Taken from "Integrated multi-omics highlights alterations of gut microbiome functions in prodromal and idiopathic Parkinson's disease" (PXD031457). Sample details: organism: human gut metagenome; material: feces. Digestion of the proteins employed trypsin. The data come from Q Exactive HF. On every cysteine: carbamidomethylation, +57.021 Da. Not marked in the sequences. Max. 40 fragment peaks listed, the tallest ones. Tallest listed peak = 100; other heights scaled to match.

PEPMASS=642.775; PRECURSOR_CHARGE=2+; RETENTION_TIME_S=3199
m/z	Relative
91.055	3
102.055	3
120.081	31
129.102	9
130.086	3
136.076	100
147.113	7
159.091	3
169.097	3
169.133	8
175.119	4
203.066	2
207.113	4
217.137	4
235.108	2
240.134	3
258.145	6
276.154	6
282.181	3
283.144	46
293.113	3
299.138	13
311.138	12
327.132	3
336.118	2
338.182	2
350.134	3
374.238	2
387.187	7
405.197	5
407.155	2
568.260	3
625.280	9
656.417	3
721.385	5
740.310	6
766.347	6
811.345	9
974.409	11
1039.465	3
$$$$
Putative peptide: YFYADGYEEK, 99%
Elemental formula: C61H77N11O20 | Theoretical neutral mass: 1283.5346 Da | Intensity explained: 81% | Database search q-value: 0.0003 | Precursor neutral mass: 1283.535 Da | Order taken from the database: Y1-F2
Annotation: y1 = 147.11, y2 = 276.15, y3 = 405.20, y4 = 568.26, y5 = 625.28, y6 = 740.31, y7 = 811.35, y8 = 974.41, b2 = 311.14, y1-H2O = 129.10, y1-NH3 = 130.09, y2-H2O = 258.15, y3-H2O = 387.19, a2 = 283.14, internal YA-CO = 207.11, internal YA = 235.11, internal YE = 293.11, internal DGY = 336.12, internal YAD = 350.13, internal YADG = 407.16, E immonium = 102.06, F immonium = 120.08, Y immonium = 136.08